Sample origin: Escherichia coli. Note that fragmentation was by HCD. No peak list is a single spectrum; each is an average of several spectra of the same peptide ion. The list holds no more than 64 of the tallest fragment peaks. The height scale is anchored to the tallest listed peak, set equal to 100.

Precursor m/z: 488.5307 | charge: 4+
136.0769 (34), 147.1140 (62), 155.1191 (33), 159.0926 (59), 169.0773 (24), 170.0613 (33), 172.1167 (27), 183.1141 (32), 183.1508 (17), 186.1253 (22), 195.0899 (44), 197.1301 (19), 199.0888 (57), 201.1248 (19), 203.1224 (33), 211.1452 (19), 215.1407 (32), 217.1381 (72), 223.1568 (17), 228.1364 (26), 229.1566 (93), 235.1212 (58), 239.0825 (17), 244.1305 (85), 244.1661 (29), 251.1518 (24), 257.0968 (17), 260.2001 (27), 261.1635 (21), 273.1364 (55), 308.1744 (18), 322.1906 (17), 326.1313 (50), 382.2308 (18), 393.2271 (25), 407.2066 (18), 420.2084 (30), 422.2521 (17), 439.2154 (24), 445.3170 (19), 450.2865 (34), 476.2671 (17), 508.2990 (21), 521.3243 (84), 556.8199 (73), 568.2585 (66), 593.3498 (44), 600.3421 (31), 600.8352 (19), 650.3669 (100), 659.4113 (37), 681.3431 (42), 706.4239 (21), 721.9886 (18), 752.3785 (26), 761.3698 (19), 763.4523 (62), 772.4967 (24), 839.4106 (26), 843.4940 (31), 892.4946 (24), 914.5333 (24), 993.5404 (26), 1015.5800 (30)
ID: INPGLAHYAEIIDVLGKK
Estimated confidence: fairly high
Modified residues: none | Monoisotopic mass: 1950.0938 Da | Explained intensity: 9% | Cleavages seen: 5 of 17 | Species: Escherichia coli | Stretches of unproven order: I1-N2, P3-I11, D13-V14, L15-K17
Marked peaks: 136.0769 -> immonium Y | 147.1140 -> y1 | 228.1364 -> b2 | 445.3170 -> y4 | 659.4113 -> y6 | 772.4967 -> y7